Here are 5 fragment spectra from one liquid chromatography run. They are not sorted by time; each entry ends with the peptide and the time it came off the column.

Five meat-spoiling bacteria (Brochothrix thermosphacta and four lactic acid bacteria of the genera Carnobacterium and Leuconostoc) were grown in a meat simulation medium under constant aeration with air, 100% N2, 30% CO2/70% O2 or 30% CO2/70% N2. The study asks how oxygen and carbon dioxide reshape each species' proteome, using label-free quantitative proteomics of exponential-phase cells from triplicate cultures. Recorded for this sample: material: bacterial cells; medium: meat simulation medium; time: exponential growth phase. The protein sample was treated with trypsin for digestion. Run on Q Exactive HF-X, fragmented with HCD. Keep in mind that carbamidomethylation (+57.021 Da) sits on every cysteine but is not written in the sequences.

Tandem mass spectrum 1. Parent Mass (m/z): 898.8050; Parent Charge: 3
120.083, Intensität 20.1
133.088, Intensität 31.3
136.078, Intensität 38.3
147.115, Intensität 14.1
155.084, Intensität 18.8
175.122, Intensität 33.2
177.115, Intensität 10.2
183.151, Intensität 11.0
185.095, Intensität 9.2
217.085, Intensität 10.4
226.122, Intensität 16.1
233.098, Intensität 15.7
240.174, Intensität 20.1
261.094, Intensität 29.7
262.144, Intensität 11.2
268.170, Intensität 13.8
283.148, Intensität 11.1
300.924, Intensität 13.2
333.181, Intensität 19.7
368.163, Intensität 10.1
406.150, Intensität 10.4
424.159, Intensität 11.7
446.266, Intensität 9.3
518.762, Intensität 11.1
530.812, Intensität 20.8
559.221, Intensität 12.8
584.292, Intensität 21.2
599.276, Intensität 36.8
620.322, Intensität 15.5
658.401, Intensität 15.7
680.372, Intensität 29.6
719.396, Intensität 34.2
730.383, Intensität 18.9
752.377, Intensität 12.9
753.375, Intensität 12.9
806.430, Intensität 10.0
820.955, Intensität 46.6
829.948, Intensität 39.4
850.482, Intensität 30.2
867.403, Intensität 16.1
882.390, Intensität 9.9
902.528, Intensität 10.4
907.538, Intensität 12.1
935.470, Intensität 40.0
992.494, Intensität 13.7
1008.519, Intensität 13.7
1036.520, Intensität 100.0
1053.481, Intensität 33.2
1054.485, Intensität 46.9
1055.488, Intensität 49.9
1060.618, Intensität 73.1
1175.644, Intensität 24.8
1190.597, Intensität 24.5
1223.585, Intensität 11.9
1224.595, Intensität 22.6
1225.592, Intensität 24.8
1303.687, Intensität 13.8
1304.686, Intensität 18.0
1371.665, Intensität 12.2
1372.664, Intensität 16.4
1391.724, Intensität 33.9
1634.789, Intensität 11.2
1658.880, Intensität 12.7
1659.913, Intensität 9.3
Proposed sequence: RGTGTFVSETPGISEDPLGLSFIADK
Est. probability: 99%
Fragment ions:
| m/z | ion |
|---|---|
| 1036.520 | b10 |
| 1060.618 | y10 |
| 935.470 | b9 |
| 829.948 | y16²⁺ |
| 599.276 | PGISED internal |
| 719.396 | b7 |
| 1391.724 | y13 |
| 850.482 | y8 |
| 680.372 | y6 |
| 1175.644 | y11 |
| 1190.597 | b12 |
| 530.812 | y10²⁺ |
| 120.083 | imm F |
| 333.181 | y3 |
| 155.084 | PG internal |
| 1304.686 | y12 |
| 620.322 | b6 |
| 147.115 | y1 |
| 1303.687 | b13 |
| 268.170 | PGI internal |
| 1008.519 | a10 |
| 1658.880 | y16 |
| 1634.789 | b16 |
| 262.144 | y2 |
| 518.762 | b10²⁺ |
| 217.085 | SE internal |
| 806.430 | b8 |
| 446.266 | y4 |
Another precursor seems to contribute: EMYFGIWDGMSSTAAK (2+, m/z 897.41): b2 261.094, b3 424.159, y9 867.403, y10 1053.481, y12 1223.585
Recorded at 58.5 min

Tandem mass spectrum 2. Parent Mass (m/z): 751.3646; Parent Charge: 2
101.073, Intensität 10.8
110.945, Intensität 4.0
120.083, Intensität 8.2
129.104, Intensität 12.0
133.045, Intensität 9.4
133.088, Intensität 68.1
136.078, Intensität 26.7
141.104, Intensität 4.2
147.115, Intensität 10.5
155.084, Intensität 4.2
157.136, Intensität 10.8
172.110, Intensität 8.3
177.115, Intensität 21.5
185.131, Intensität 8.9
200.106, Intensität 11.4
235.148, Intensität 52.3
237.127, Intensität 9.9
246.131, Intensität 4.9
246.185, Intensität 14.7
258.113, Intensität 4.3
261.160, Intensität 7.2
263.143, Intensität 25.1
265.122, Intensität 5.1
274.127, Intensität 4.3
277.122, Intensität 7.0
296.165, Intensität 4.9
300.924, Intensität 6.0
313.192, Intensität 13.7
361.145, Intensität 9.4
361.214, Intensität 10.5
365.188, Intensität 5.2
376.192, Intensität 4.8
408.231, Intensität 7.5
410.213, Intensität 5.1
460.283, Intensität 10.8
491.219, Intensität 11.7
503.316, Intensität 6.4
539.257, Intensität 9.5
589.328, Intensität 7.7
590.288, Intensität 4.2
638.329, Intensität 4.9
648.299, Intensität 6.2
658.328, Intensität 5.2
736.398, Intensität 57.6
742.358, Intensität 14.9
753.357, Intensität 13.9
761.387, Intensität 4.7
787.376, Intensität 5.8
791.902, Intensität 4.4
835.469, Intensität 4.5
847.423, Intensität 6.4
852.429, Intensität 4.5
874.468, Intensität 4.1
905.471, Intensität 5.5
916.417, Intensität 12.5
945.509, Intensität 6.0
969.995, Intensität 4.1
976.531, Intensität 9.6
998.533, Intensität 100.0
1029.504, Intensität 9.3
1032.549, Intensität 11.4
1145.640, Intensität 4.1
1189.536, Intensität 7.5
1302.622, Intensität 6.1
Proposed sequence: QALCIEESYFNK
Est. probability: 99%
Fragment ions:
| m/z | ion |
|---|---|
| 136.078 | imm Y |
| 742.358 | parent-H2O²⁺ |
| 313.192 | b3 |
| 916.417 | y7 |
| 129.104 | y1-H2O |
| 200.106 | b2 |
| 101.073 | a1 |
| 147.115 | y1 |
| 133.045 | imm C(cam) |
| 1029.504 | y8 |
| 172.110 | a2 |
| 120.083 | imm F |
| 1189.536 | y9 |
| 408.231 | y3 |
| 261.160 | y2 |
| 1302.622 | y10 |
| 787.376 | y6 |
| 658.328 | y5 |
| 296.165 | b3-NH3 |
Another precursor seems to contribute: LAQEVQGNEHISALIESEQR (3+, m/z 751.05): b2 185.131, y6 761.387, y8 945.509, y9 1032.549, y10 1145.640
Recorded at 47.5 min

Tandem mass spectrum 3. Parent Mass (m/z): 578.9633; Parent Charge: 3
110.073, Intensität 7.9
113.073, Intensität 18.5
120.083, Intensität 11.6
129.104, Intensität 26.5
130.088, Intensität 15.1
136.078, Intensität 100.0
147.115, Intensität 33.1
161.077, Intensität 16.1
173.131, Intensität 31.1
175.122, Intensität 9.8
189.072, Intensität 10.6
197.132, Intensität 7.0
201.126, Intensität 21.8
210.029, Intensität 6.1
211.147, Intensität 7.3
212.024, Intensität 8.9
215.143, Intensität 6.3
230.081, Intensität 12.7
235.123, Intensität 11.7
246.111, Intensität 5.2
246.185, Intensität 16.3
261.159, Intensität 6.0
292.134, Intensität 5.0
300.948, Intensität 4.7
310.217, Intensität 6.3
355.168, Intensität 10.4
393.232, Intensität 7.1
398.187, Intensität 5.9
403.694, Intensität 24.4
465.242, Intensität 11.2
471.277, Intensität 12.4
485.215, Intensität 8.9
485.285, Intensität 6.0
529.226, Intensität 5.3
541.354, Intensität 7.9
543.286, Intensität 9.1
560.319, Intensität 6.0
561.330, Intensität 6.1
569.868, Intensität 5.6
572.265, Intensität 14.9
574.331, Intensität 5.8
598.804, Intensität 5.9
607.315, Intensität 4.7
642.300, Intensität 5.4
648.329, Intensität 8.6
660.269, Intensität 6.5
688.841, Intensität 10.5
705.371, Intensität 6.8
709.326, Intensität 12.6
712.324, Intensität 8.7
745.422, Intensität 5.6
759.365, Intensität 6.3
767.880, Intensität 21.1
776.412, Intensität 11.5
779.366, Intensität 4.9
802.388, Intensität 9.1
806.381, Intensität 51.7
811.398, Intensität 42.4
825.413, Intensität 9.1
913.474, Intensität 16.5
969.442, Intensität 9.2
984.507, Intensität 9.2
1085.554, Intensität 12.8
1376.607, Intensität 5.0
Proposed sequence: ISGTYQTAHAMAQEVK
Est. probability: 99%
Fragment ions:
| m/z | ion |
|---|---|
| 136.078 | imm Y |
| 811.398 | y15²⁺ |
| 147.115 | y1 |
| 173.131 | a2 |
| 129.104 | y1-H2O |
| 201.126 | b2 |
| 767.880 | y14²⁺ |
| 913.474 | y8 |
| 246.185 | y2 |
| 130.088 | y1-NH3 |
| 1085.554 | y10 |
| 776.412 | y7 |
| 688.841 | y12²⁺ |
| 984.507 | y9 |
| 543.286 | y10²⁺ |
| 802.388 | y15-H2O²⁺ |
| 110.073 | imm H |
| 705.371 | y6 |
| 759.365 | y14-NH3²⁺ |
| 485.285 | y4-H2O |
| 598.804 | y11-NH3²⁺ |
| 574.331 | y5 |
| 246.111 | SGT internal |
| 292.134 | YQ internal |
| 607.315 | y11²⁺ |
Another precursor seems to contribute: GMYPHYMMK (2+, m/z 579.26): b2 189.072, y4 572.265, y5 709.326, y6 806.381, y7 969.442
Recorded at 37.0 min

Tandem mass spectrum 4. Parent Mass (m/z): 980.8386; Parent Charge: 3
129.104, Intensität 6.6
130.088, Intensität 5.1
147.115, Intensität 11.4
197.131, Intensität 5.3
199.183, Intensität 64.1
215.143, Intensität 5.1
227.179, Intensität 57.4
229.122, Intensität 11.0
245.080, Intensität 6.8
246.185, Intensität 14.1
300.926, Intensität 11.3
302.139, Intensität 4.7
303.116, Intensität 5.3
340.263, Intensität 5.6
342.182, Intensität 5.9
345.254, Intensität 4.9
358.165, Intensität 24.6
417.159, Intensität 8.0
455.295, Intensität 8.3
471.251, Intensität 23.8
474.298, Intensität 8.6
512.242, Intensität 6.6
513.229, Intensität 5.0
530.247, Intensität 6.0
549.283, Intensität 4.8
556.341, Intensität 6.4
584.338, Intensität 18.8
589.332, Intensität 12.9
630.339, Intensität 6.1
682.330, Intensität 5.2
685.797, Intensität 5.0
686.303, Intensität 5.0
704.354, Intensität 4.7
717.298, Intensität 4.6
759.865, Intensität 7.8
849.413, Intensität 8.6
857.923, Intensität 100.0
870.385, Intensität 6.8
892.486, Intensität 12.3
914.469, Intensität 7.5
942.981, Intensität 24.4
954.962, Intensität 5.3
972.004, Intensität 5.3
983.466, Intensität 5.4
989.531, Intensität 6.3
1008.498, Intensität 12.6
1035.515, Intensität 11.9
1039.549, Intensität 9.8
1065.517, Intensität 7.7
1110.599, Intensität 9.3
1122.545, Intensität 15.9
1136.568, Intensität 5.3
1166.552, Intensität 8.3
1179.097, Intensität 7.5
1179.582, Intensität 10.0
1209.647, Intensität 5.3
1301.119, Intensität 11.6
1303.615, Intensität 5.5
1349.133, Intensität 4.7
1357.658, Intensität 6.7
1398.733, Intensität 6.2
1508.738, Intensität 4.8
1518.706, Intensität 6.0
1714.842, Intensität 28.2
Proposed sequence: LIIDELNNMGIPVTNHMSMLDDEVVK
Est. probability: 99%
Fragment ions:
| m/z | ion |
|---|---|
| 857.923 | y15²⁺ |
| 199.183 | a2 |
| 227.179 | b2 |
| 1714.842 | y15 |
| 358.165 | IDE internal |
| 942.981 | y17²⁺ |
| 471.251 | IIDE internal |
| 584.338 | b5 |
| 1122.545 | y20²⁺ |
| 246.185 | y2 |
| 589.332 | y5 |
| 1008.498 | y18²⁺ |
| 1035.515 | y9 |
| 1301.119 | y23²⁺ |
| 147.115 | y1 |
| 229.122 | ID internal |
| 474.298 | y4 |
| 849.413 | y15-NH3²⁺ |
| 1166.552 | y10 |
| 455.295 | b4 |
| 417.159 | NNMG internal |
| 759.865 | y13²⁺ |
| 1065.517 | y19²⁺ |
| 1179.097 | y21²⁺ |
| 914.469 | y16²⁺ |
| 245.080 | DE internal |
| 1357.658 | y24²⁺ |
| 129.104 | y1-H2O |
| 556.341 | a5 |
| 1518.706 | y13 |
| 342.182 | LNN internal |
| 340.263 | b3 |
| 1303.615 | y11 |
| 1209.647 | b11-NH3 |
| 197.131 | PV internal |
| 303.116 | NMG internal |
| 130.088 | y1-NH3 |
| 345.254 | y3 |
| 549.283 | PVTNH internal |
| 1349.133 | y24-NH3²⁺ |
| 704.354 | y6 |
Recorded at 61.2 min

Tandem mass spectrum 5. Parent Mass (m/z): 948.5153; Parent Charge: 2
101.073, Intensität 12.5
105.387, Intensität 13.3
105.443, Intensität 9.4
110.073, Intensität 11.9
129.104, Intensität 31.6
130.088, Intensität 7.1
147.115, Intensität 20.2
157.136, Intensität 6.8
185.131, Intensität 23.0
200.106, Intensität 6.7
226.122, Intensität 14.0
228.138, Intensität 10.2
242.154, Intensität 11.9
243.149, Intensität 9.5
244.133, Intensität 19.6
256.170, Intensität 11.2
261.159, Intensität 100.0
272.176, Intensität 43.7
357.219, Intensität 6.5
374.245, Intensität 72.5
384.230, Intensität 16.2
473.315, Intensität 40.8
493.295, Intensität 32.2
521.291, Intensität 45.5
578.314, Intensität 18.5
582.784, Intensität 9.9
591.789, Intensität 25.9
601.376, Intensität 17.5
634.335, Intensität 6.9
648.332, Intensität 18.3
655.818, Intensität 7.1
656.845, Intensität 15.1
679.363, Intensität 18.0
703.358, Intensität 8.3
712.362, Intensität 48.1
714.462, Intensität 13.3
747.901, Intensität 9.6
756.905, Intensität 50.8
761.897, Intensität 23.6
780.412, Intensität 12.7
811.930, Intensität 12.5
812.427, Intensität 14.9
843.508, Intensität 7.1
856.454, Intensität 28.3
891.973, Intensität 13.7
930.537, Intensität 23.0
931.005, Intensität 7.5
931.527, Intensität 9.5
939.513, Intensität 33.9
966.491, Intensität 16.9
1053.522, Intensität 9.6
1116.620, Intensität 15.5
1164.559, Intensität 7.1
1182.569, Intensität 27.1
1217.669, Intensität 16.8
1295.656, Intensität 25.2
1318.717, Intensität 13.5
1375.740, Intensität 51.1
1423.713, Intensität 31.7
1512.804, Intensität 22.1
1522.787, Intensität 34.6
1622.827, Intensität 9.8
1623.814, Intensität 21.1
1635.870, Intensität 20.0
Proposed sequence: IAAQHGTTWSELQVINK
Est. probability: 99%
Fragment ions:
| m/z | ion |
|---|---|
| 261.159 | y2 |
| 374.245 | y3 |
| 1375.740 | y12 |
| 756.905 | y13²⁺ |
| 712.362 | b13²⁺ |
| 521.291 | b5 |
| 473.315 | y4 |
| 1522.787 | b14 |
| 939.513 | parent-H2O²⁺ |
| 493.295 | a5 |
| 1423.713 | b13 |
| 129.104 | y1-H2O |
| 856.454 | y15²⁺ |
| 1182.569 | b11 |
| 591.789 | b11²⁺ |
| 1295.656 | b12 |
| 761.897 | b14²⁺ |
| 930.537 | y8 |
| 185.131 | b2 |
| 1512.804 | y13 |
| 147.115 | y1 |
| 1635.870 | b15 |
| 244.133 | y2-NH3 |
| 578.314 | b6 |
| 648.332 | b12²⁺ |
| 679.363 | b7 |
| 601.376 | y5 |
| 966.491 | b9 |
| 1217.669 | y10 |
| 384.230 | b4 |
| 1116.620 | y9 |
| 812.427 | y14-NH3²⁺ |
| 891.973 | y16²⁺ |
| 1318.717 | y11 |
| 714.462 | y6 |
| 780.412 | b8 |
| 811.930 | y14-H2O²⁺ |
| 101.073 | imm Q |
| 110.073 | imm H |
| 242.154 | LQ internal |
| 256.170 | b3 |
| 228.138 | QV internal |
| 582.784 | b11-H2O²⁺ |
| 747.901 | y13-H2O²⁺ |
| 1053.522 | b10 |
| 243.149 | y2-H2O |
| 703.358 | b13-H2O²⁺ |
| 843.508 | y7 |
| 130.088 | y1-NH3 |
| 1164.559 | b11-H2O |
| 157.136 | a2 |
| 200.106 | AQ internal |
| 357.219 | y3-NH3 |
Recorded at 44.5 min